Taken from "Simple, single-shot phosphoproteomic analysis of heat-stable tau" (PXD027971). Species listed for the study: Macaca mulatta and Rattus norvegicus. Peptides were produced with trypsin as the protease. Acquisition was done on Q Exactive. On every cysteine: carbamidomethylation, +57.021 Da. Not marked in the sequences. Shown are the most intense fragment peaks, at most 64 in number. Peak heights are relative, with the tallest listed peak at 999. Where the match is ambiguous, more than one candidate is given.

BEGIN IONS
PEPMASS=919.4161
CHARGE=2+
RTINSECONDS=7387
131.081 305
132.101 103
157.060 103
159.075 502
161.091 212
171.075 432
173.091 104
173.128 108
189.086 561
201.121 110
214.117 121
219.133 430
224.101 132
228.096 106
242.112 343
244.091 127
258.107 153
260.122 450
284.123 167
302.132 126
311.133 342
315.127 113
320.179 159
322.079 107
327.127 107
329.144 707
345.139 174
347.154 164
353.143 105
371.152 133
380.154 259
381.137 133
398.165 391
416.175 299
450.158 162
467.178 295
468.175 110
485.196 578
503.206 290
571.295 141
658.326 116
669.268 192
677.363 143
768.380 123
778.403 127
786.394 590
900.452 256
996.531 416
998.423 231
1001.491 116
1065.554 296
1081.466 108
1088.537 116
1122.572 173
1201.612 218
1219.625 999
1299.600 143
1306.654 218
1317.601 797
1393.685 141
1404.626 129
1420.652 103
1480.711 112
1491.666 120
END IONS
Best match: SATSSSPGS[Phospho]PIHSLETSL, probability 70%; else SATSSSPGS[Phospho]PLHSLETSL, probability 25%
Ions assigned (first sequence): 132.101 y1; 219.133 y2; 320.179 y3; 786.394 y7; 996.531 y9; 1317.601 y12; 1404.626 y13; 1491.666 y14; 159.075 b2; 260.122 b3; 347.154 b4; 201.121 y2-H2O; 768.380 y7-H2O; 1065.554 y10-H3PO4; 1122.572 y11-H3PO4; 1219.625 y12-H3PO4; 1299.600 y12-H2O; 1306.654 y13-H3PO4; 1393.685 y14-H3PO4; 1480.711 y15-H3PO4; 242.112 b3-H2O; 329.144 b4-H2O; 416.175 b5-H2O; 503.206 b6-H2O; 1420.652 b15-H3PO4; 131.081 a2; 161.091 internal-TS-CO; 171.075 internal-TS-H2O; 173.091 internal-AT; 189.086 internal-TS; 322.079 internal-PGS[Phospho]; 669.268 internal-PGS[Phospho]PIH